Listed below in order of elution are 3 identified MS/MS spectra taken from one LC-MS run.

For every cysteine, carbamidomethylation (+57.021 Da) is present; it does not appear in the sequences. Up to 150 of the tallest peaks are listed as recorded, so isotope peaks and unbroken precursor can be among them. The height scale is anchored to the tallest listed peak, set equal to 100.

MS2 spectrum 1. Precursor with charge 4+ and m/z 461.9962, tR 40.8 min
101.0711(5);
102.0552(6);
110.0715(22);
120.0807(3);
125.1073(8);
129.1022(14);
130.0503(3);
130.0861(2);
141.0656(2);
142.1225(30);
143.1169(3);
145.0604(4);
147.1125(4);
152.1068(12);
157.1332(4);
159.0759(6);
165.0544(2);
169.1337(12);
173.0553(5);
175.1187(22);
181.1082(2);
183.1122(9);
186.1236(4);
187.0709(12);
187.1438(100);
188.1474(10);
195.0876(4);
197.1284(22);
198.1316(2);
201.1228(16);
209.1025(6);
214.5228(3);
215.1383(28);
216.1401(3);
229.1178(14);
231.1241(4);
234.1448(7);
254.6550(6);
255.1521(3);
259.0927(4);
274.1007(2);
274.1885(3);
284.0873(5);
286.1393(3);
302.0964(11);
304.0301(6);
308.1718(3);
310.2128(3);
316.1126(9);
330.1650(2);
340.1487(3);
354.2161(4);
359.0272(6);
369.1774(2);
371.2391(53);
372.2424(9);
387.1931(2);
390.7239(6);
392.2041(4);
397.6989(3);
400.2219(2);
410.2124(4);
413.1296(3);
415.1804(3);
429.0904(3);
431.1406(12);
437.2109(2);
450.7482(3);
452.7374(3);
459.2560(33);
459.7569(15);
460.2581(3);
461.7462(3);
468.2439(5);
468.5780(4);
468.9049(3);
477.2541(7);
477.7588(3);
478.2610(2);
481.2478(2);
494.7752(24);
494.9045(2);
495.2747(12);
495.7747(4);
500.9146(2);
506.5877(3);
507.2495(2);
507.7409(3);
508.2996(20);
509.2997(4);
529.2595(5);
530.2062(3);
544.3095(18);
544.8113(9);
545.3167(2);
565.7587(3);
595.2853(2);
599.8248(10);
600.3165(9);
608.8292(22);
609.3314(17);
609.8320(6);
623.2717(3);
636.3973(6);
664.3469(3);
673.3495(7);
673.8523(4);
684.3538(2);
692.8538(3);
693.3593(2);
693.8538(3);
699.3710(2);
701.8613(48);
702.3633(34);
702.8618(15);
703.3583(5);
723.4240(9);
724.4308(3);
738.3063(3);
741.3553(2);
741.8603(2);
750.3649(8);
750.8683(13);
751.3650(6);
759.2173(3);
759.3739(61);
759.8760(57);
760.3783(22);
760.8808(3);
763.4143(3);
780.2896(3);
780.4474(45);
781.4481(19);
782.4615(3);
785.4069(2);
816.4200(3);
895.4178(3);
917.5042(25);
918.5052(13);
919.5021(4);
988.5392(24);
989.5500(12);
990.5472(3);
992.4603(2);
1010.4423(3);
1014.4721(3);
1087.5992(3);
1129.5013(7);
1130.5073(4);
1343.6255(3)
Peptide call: LTLN(+0.98)GEEVAHGSKHPVR (90%)
PTMs: deamidation on N4 | Monoisotopic mass: 1843.9541 Da | Intensity explained: 81% | Protein's organism: Helicobacter cinaedi
Annotation:
- 102.0552: imm. E
- 110.0715: imm. H
- 145.0604: internal GS
- 159.0759: internal GE-28
- 173.0553: internal N(+0.98)G
- 175.1187: y_1
- 181.1082: internal AH-28
- 186.1236: y_3^2+
- 187.0709: internal GE
- 187.1438: a_2
- 188.1474: a_2 M+1
- 195.0876: internal HG
- 197.1284: b_2-18
- 198.1316: b_2-18 M+1
- 201.1228: internal LN(+0.98)-28
- 209.1025: internal AH
- 215.1383: b_2
- 216.1401: b_2 M+1
- 229.1178: internal LN(+0.98)
- 254.6550: y_4^2+
- 259.0927: internal EE
- 274.1885: y_2
- 284.0873: internal N(+0.98)GE-18
- 286.1393: internal LN(+0.98)G
- 302.0964: internal N(+0.98)GE
- 308.1718: internal VAH
- 310.2128: b_3-18
- 316.1126: internal GEE
- 330.1650: internal TLN(+0.98)
- 354.2161: y_3-17
- 371.2391: y_3
- 372.2424: y_3 M+1
- 390.7239: y_7^2+
- 410.2124: internal HGSK
- 415.1804: internal LN(+0.98)GE
- 431.1406: internal N(+0.98)GEE
- 437.2109: internal EVAH
- 450.7482: y_8-17^2+
- 459.2560: y_8^2+
- 459.7569: y_8^2+ M+1
- 460.2581: y_8^2+ M+2
- 468.2439: y_13^3+
- 468.5780: y_13^3+ M+1
- 494.7752: y_9^2+
- 495.2747: y_9^2+ M+1
- 495.7747: y_9^2+ M+2
- 506.5877: y_14^3+
- 508.2996: y_4
- 509.2997: y_4 M+1
- 544.3095: y_10^2+
- 544.8113: y_10^2+ M+1
- 545.3167: y_10^2+ M+2
- 599.8248: y_11-18^2+
- 600.3165: y_11-17^2+
- 608.8292: y_11^2+
- 609.3314: y_11^2+ M+1
- 609.8320: y_11^2+ M+2
- 636.3973: y_5
- 664.3469: y_12-18^2+
- 673.3495: y_12^2+
- 673.8523: y_12^2+ M+1
- 692.8538: y_13-18^2+
- 693.3593: y_13-18^2+ M+1
- 701.8613: y_13^2+
- 702.3633: y_13^2+ M+1
- 702.8618: y_13^2+ M+2
- 703.3583: y_13^2+ M+3
- 723.4240: y_6
- 724.4308: y_6 M+1
- 750.3649: y_14-18^2+
- 750.8683: y_14-17^2+
- 751.3650: y_14-17^2+ M+1
- 759.3739: y_14^2+
- 759.8760: y_14^2+ M+1
- 760.3783: y_14^2+ M+2
- 760.8808: y_14^2+ M+3
- 763.4143: y_7-17
- 780.4474: y_7
- 781.4481: y_7 M+1
- 917.5042: y_8
- 918.5052: y_8 M+1
- 919.5021: y_8 M+2
- 988.5392: y_9
- 989.5500: y_9 M+1
- 990.5472: y_9 M+2
- 1087.5992: y_10

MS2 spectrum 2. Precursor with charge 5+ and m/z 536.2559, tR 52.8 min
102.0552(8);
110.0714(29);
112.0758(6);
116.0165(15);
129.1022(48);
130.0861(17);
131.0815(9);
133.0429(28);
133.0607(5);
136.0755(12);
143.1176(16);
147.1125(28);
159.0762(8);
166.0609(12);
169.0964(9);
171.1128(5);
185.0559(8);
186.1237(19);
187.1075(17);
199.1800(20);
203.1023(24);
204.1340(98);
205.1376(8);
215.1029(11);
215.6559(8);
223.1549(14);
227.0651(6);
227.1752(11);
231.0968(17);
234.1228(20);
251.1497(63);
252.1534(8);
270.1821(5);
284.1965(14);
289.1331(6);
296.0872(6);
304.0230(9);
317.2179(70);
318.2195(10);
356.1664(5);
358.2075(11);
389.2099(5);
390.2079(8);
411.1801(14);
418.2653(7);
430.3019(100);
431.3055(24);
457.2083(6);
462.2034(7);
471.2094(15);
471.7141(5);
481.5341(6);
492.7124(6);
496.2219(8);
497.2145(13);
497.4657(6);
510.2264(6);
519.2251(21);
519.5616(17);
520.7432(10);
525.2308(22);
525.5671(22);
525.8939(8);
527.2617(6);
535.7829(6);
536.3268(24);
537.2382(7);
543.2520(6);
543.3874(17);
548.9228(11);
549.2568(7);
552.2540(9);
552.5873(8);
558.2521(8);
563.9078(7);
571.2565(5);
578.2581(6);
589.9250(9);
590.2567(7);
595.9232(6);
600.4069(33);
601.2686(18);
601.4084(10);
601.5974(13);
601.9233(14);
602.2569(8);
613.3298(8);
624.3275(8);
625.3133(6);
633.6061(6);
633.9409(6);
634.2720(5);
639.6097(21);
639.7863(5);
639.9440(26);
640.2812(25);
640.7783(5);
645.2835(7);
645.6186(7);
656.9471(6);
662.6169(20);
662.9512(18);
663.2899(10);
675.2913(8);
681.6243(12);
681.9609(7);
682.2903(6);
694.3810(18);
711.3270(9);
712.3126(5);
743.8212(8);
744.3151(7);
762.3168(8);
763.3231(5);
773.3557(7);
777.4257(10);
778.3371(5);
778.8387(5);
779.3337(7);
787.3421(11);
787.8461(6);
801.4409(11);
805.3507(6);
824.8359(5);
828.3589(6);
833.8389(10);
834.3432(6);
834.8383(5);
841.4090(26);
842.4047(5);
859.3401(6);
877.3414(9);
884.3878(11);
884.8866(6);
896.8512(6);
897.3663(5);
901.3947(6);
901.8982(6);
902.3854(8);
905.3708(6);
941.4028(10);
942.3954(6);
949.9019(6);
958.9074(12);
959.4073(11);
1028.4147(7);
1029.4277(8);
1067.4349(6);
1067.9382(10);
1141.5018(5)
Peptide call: LHCKGDTEVDGHHSVEDCGILLGK picked at isotope +1 (99%)
PTMs: only the fixed ones | Monoisotopic mass: 2675.2432 Da | Intensity explained: 60% | Protein's organism: Helicobacter cinaedi
Annotation:
- 102.0552: imm. E
- 110.0714: imm. H
- 129.1022: y_1-18
- 130.0861: y_1-17
- 133.0429: imm. C(cam)
- 143.1176: internal GI-28
- 147.1125: y_1
- 171.1128: internal GI
- 186.1237: y_2-18
- 187.1075: y_2-17
- 199.1800: internal IL-28
- 203.1023: internal TE-28
- 204.1340: y_2
- 205.1376: y_2 M+1
- 215.1029: internal VD
- 215.6559: y_4^2+
- 223.1549: a_2
- 227.1752: internal IL
- 231.0968: internal TE
- 251.1497: b_2
- 252.1534: b_2 M+1
- 284.1965: internal GIL
- 289.1331: internal CK
- 317.2179: y_3
- 318.2195: y_3 M+1
- 356.1664: b_6^2+
- 411.1801: b_3
- 430.3019: y_4
- 431.3055: y_4 M+1
- 462.2034: b_8-18^2+
- 471.2094: b_8^2+
- 471.7141: b_8^2+ M+1
- 496.2219: b_13^3+
- 520.7432: b_9^2+
- 525.2308: b_14^3+
- 525.5671: b_14^3+ M+1
- 543.3874: y_5
- 558.2521: b_15^3+
- 578.2581: b_10^2+
- 600.4069: y_6
- 601.2686: b_16^3+
- 601.4084: y_6 M+1
- 601.5974: b_16^3+ M+1
- 639.6097: b_17^3+
- 639.9440: b_17^3+ M+1
- 640.2812: b_17^3+ M+2
- 675.2913: b_12^2+
- 711.3270: b_6
- 743.8212: b_13^2+
- 778.3371: b_14-18^2+
- 778.8387: b_14-18^2+ M+1
- 779.3337: b_14-18^2+ M+2
- 787.3421: b_14^2+
- 787.8461: b_14^2+ M+1
- 828.3589: b_15-17^2+
- 901.3947: b_16^2+
- 901.8982: b_16^2+ M+1
- 941.4028: b_8
- 949.9019: b_17-18^2+
- 958.9074: b_17^2+
- 959.4073: b_17^2+ M+1
- 1067.4349: b_19^2+
- 1067.9382: b_19^2+ M+1

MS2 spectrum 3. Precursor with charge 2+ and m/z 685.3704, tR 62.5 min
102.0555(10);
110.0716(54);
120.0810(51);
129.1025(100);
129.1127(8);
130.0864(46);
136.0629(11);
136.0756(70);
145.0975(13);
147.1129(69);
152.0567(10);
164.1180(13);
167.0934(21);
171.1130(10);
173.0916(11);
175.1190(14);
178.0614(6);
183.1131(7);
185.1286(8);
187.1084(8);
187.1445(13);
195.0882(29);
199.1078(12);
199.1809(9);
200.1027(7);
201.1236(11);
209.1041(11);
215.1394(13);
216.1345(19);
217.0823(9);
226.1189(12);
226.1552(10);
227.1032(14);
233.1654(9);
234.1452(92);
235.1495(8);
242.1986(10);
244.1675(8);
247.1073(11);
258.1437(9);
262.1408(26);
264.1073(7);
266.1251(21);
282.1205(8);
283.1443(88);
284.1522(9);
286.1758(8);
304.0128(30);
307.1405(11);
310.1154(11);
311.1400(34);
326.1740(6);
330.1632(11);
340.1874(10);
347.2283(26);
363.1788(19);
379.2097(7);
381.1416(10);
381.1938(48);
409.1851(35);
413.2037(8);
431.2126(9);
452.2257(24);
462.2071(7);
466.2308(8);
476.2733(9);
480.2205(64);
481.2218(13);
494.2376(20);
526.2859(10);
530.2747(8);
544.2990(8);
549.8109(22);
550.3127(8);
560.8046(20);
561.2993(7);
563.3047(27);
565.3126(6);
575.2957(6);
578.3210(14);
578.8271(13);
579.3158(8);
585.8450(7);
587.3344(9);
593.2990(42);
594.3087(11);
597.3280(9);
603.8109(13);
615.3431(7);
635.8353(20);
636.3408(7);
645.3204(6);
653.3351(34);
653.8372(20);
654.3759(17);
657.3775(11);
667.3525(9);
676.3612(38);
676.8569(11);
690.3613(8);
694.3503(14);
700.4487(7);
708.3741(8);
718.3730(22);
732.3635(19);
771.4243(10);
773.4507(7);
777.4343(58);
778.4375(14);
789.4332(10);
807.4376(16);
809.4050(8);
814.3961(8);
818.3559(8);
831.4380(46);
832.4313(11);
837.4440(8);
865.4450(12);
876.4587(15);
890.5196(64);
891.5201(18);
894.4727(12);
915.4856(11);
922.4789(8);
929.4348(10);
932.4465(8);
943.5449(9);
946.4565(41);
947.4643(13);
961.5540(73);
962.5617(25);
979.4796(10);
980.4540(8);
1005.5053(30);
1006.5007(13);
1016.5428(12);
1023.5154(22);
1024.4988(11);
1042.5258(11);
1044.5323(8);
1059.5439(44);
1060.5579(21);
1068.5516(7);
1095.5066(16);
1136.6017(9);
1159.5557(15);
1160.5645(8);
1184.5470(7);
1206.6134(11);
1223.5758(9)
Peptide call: VN(+0.98)GHAITLSEISK (99%)
PTMs: deamidation on N2 | Monoisotopic mass: 1368.7249 Da | Intensity explained: 52% | Protein's organism: Helicobacter cinaedi
Annotation:
- 102.0555: imm. E
- 110.0716: imm. H
- 129.1025: y_1-18
- 130.0864: y_1-17
- 147.1129: y_1
- 167.0934: internal GH-28
- 183.1131: internal LS-18
- 185.1286: internal AI
- 187.1084: a_2
- 187.1445: internal IT-28
- 195.0882: internal GH
- 201.1236: internal LS
- 209.1041: internal HA
- 215.1394: internal IT
- 216.1345: y_2-18
- 217.0823: internal SE
- 234.1452: y_2
- 235.1495: y_2 M+1
- 266.1251: internal GHA
- 286.1758: internal AIT
- 310.1154: internal N(+0.98)GH
- 330.1632: internal LSE
- 347.2283: y_3
- 379.2097: internal GHAI
- 409.1851: b_4
- 431.2126: internal TLSE
- 452.2257: a_5
- 462.2071: b_5-18
- 476.2733: y_4
- 480.2205: b_5
- 481.2218: b_5 M+1
- 549.8109: y_10^2+
- 550.3127: y_10^2+ M+1
- 563.3047: y_5
- 565.3126: a_6
- 575.2957: b_6-18
- 578.3210: y_11^2+
- 578.8271: y_11^2+ M+1
- 593.2990: b_6
- 603.8109: b_12-17^2+
- 635.8353: y_12^2+
- 636.3408: y_12^2+ M+1
- 676.3612: precursor-18^2+
- 676.8569: precursor-18^2+ M+1
- 694.3503: b_7
- 777.4343: y_7
- 778.4375: y_7 M+1
- 789.4332: b_8-18
- 807.4376: b_8
- 876.4587: b_9-18
- 890.5196: y_8
- 891.5201: y_8 M+1
- 894.4727: b_9
- 943.5449: y_9-18
- 961.5540: y_9
- 962.5617: y_9 M+1
- 1005.5053: b_10-18
- 1006.5007: b_10-18 M+1
- 1023.5154: b_10
- 1136.6017: b_11
- 1206.6134: b_12-17

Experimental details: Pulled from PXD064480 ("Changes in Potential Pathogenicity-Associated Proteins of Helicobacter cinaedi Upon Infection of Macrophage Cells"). Organism of origin: Helicobacter cinaedi CCUG 18818 = ATCC BAA-847. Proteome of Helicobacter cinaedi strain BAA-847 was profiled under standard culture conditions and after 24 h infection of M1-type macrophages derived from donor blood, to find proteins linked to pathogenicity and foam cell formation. Conditions of this sample: strain: ATCC BAA-847. Enzymatic digestion was performed using trypsin. The data come from Q Exactive HF.